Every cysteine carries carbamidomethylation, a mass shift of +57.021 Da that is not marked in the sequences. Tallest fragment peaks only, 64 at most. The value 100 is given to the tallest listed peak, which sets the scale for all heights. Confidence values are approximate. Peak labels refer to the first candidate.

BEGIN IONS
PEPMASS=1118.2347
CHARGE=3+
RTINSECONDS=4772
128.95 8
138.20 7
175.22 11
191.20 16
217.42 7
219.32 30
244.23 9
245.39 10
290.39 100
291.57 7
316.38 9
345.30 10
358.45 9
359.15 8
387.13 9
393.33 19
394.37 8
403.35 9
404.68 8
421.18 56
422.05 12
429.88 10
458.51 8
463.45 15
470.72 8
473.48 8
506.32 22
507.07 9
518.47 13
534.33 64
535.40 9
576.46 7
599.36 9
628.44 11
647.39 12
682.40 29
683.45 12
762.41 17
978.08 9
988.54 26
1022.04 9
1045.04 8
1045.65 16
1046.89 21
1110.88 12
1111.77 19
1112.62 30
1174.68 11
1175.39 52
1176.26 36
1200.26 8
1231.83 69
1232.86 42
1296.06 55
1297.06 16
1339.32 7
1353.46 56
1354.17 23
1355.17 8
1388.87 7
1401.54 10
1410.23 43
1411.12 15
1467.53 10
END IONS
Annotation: 175.22 is y1+ | 191.20 is a2+ | 219.32 is b2+ | 290.39 is b3+ | 393.33 is a4+ | 403.35 is b4-H2O+ | 421.18 is b4+ | 422.05 is b4+ M+1 | 463.45 is y8++ | 506.32 is a5+ | 534.33 is b5+ | 535.40 is b5+ M+1 | 628.44 is y12++ | 647.39 is b6+ | 682.40 is y6+ | 683.45 is y6+ M+1 | 762.41 is b7+ | 1022.04 is y28+++ | 1045.65 is y29+++ | 1046.89 is y20++ | 1112.62 is prec-H2O+++ | 1175.39 is y22++ | 1231.83 is y23++ | 1296.06 is y24++ | 1353.46 is y25++ | 1410.23 is y26++
Sequence: AFAMIIDKLEEDISSSMTN(deam)STAASRPPVTLR
Confidence in the match: more likely than not

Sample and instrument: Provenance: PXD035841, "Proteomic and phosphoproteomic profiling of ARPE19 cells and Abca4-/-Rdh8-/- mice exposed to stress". The study's record names Homo sapiens and Mus musculus. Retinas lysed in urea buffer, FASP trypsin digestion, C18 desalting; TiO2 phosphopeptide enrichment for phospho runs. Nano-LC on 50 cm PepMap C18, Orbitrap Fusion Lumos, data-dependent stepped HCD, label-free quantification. Conditions of this sample: genotype: Abca4-/-Rdh8-/- double knockout; material: retina. Proteins were cut into peptides with trypsin. Run on Orbitrap Fusion Lumos, fragmented with HCD. Low-resolution MS/MS; allow 0.5 m/z on fragment masses.